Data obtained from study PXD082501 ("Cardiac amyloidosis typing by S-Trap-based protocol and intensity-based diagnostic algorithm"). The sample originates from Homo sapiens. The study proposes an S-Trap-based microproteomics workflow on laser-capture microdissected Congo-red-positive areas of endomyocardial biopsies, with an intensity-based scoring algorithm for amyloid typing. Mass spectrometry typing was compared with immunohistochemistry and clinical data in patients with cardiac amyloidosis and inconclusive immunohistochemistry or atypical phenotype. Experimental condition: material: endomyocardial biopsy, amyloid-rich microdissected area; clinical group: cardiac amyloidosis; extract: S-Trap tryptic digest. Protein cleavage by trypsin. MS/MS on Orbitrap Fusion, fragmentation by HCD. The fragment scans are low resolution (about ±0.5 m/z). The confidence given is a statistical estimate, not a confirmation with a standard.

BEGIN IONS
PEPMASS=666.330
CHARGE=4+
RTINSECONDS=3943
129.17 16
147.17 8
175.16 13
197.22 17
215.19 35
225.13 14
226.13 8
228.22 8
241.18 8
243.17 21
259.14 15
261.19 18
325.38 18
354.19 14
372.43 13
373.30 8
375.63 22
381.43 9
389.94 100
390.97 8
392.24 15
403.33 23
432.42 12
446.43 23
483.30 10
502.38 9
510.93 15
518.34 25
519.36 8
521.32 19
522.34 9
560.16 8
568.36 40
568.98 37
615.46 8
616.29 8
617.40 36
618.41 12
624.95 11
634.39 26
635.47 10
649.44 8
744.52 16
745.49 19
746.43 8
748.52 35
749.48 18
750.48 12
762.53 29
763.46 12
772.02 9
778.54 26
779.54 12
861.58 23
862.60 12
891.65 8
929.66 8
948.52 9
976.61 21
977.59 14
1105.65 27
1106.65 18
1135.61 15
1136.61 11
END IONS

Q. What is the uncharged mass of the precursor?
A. By the relation M = (m/z − 1.00728) × 4, M is 2661.291 Da.

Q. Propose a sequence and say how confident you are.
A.
#1 ELEEISERLEEAGGATSVQIEMNK - 0.99

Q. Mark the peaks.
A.
mz,ion
147.17,y1
261.19,y2
392.24,y3
521.32,y4
634.39,y5
762.53,y6
861.58,y7
948.52,y8
243.17,b2
772.02,b14^2
129.17,y1-H2O
616.29,y5-H2O
354.19,b3-H2O
483.30,b4-H2O
215.19,a2
617.40,y5-NH3 or y12^2
522.34,y4+i
635.47,y5+i
763.46,y6+i
862.60,y7+i

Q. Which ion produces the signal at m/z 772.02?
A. m/z 772.02 corresponds to b14^2, i.e. the first 14 residues (ELEEISERLEEAGG), charge 2+.